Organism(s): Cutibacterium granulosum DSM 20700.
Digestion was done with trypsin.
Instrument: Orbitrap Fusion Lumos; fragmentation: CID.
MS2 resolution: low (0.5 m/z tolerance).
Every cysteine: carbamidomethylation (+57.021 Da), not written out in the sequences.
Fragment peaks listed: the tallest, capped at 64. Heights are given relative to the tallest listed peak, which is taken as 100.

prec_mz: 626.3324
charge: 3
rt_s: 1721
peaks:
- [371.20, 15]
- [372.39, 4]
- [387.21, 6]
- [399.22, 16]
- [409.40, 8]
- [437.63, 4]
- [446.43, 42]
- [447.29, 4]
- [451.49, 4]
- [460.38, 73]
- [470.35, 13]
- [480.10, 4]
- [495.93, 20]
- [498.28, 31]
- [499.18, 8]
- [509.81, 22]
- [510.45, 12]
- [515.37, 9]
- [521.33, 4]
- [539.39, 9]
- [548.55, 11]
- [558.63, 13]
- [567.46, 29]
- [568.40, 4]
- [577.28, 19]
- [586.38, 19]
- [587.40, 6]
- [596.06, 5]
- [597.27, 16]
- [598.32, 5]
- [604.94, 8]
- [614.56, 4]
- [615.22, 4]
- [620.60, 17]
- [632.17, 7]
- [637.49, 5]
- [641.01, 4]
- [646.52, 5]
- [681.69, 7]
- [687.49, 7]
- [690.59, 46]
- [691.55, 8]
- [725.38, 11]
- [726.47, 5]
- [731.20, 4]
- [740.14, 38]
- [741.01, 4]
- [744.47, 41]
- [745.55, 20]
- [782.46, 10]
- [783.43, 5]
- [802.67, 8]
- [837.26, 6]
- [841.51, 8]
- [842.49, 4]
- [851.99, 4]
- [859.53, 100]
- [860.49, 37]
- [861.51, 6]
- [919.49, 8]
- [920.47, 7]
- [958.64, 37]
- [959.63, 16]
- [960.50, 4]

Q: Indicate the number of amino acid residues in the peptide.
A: Residue count: 18.

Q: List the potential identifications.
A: FGGHVVQGHVDGTAQLVR, probability 99%

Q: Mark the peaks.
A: y8 859.53 | b9²⁺ 460.38 | y13²⁺ 690.59 | y7 744.47 | y14²⁺ 740.14 | y8+i 860.49 | y9 958.64 | b5 498.28 | b11²⁺ 567.46 | b10²⁺ 509.81 | y7+i 745.55 | y5 586.38 | p-H2O³⁺ 620.60 | y9+i 959.63 | b6 597.27 | b4 399.22 | a4 371.20 | y10²⁺ 548.55 | b7 725.38 | b8 782.46 | y4 515.37 | y10-H2O²⁺ or y15³⁺ 539.39 | b5+i 499.18 | y8-H2O 841.51 | b16²⁺ 802.67 | b9 919.49 | y6 687.49 | y3 387.21 | y5+i 587.40 | b6+i 598.32 | b8+i 783.43 | b13²⁺ 646.52 | b17²⁺ 851.99 | y12²⁺ 641.01

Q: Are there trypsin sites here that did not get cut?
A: Missed sites: 0.

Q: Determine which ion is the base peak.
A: You are looking at y8 at m/z 859.53, which corresponds to the last 8 residues (DGTAQLVR), charge 1+.